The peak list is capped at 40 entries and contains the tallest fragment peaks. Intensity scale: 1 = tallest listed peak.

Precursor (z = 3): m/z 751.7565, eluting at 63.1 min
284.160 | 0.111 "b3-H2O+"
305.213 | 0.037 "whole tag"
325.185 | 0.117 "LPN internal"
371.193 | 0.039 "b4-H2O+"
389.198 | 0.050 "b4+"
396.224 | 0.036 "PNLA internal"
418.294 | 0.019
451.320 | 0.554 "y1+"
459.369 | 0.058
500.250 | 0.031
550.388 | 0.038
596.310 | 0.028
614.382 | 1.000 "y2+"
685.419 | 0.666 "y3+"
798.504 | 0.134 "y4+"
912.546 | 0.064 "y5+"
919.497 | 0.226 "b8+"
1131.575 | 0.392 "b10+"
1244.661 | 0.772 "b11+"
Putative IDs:
* TSLSFLNRPDLPNLAYK(tmtpro), probability 99%
PTMs: a TMTpro tag on K17
Calculated monoisotopic mass: 2252.2490 Da
Precursor error: -0.6 ppm
Matched intensity: 96%
Cleavages seen: 9 of 16
Observed mass: 2252.248 Da
Order taken from the database: T1-S4, F5-R8, P9-D10

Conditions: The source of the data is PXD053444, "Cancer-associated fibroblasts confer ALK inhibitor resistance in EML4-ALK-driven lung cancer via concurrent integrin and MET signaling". organism=Homo sapiens. Experimental condition: run type: fraction series; extract: whole proteome (no phospho-enrichment); tmt channels: vehicle (DMSO) or ALK inhibitor (AL1), monoculture or coculture with fibroblasts, 4 replicates each; fraction: 19. Digest: trypsin. What were the spectra measured on? Q Exactive.